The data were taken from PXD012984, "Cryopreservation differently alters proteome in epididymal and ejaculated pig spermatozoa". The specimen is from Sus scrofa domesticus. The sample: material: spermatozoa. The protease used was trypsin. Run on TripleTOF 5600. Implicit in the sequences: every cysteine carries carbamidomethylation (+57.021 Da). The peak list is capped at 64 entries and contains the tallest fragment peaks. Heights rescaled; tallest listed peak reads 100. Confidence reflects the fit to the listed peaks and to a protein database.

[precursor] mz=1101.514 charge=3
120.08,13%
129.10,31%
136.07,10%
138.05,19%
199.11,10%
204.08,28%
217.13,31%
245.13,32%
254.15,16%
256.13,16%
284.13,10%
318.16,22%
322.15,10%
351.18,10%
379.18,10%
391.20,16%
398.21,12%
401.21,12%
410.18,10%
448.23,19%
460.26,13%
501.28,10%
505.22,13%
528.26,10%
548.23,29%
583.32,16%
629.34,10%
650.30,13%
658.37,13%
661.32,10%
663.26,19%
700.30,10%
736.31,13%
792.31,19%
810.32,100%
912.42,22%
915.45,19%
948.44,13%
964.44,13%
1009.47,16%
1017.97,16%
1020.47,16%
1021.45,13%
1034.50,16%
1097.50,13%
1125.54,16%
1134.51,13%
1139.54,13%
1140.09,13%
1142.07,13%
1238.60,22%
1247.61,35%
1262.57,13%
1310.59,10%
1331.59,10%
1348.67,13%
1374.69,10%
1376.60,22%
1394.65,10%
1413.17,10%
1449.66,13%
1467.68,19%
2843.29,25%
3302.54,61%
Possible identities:
#1 SKPFPWGDGNHTLFHNPHVNPLPTGYEDE - high, 90%
Mods: none
Chemical formula: C151H208N40O45
Bonds covered: 7 of 28
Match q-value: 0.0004
From protein: Cytochrome c oxidase subunit (COX6A1, A0A4X1T7E7)
Location: 83-111
Protein's organism: Sus scrofa
Observed mass: 3301.520 Da
Fragment annotation:
120.08,imm(F)
199.11,b2-NH3
256.13,internal PTG
460.26,b4
528.26,internal PFPW
658.37,internal PHVNPL
792.31,y7-H2O
810.32,y7
915.45,b8
1020.47,y9
1134.51,y10
1142.07,b20 2+
1238.60,b22-NH3 2+
1374.69,b25 2+
1413.17,y25-H2O 2+
1449.66,y13-H2O
1467.68,y13
2843.29,y25